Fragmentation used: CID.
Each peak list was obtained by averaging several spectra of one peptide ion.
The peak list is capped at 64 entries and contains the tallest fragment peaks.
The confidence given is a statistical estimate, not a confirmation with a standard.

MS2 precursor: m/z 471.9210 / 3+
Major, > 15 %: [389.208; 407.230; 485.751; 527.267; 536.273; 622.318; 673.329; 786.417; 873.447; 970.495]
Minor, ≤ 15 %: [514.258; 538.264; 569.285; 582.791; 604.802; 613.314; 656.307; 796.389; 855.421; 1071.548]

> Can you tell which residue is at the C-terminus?
Residue: arginine (R).

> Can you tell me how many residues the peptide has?
13 residues.

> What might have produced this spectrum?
{"AVATTPSLHFVDR": 0.99}

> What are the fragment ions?
389.208 y3 | 485.751 y8++ | 527.267 y9-H2O++ | 536.273 y4 | 613.314 y11-H2O++ | 622.318 y11++ | 656.307 y5-NH3 | 673.329 y5 | 786.417 y6 | 855.421 y7-H2O | 873.447 y7 | 970.495 y8 | 1071.548 y9